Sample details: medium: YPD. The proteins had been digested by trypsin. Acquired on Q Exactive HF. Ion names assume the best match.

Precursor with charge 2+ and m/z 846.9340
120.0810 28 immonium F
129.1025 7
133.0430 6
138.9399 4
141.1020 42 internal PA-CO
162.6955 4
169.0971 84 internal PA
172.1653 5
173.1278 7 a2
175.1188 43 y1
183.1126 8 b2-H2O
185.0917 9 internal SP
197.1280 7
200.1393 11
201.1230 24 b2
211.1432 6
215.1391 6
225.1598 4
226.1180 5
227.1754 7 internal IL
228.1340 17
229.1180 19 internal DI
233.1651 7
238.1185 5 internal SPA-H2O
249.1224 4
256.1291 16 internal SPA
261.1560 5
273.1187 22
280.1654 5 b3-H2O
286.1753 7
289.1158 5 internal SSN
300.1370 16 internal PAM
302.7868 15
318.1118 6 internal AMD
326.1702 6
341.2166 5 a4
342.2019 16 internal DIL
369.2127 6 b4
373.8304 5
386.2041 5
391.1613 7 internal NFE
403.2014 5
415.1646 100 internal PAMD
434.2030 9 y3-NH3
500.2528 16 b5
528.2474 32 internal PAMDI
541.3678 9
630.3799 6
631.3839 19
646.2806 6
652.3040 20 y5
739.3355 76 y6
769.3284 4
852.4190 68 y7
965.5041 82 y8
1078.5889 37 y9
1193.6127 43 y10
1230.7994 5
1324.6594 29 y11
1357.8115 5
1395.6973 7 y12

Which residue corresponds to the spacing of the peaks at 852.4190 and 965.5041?
The interval measures 113.0851 and matches leucine or isoleucine (L/I), residue mass 113.0841.

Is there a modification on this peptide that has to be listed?
No, nothing to report.

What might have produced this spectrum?
LSPAMDILISSNFER [very strong]

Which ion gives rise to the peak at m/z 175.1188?
The peak at m/z 175.1188 belongs to y1, i.e. the last residue (R), charge 1+.